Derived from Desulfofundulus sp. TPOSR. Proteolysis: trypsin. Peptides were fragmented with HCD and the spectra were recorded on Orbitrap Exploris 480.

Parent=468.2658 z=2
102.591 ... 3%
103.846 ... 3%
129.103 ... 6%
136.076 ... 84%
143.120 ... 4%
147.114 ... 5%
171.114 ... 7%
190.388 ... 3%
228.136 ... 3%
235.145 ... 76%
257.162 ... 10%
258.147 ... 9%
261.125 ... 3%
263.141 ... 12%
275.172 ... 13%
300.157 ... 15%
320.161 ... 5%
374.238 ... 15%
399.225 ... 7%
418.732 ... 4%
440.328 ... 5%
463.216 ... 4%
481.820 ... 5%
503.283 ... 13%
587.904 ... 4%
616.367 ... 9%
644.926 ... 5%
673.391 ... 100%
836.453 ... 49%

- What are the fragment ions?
  y1 at 147.11 | y2 at 275.17 | y3 at 374.24 | y4 at 503.28 | y5 at 616.37 | y6 at 673.39 | y7 at 836.45 | y7^2+ at 418.73 | b2 at 263.14 | b3 at 320.16 | y1-H2O at 129.10 | y2-H2O at 257.16 | y2-NH3 at 258.15 | a2 at 235.15 | internal GI-CO at 143.12 | internal GI at 171.11 | internal VQ at 228.14 | internal GIE at 300.16 | internal GIEV at 399.23 | imm Y at 136.08

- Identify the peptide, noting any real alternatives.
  {"VYGIEVQK": "confident"}

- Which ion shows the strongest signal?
  Identity of m/z 673.391: y6 - the last 6 residues (GIEVQK), charge 1+.

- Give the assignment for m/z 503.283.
  Identity of m/z 503.283: y4 - the last 4 residues (EVQK), charge 1+.

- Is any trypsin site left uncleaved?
  None were missed.

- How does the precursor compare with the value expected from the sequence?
  The mass error is +5.0 ppm, as the calculated m/z is 468.2635.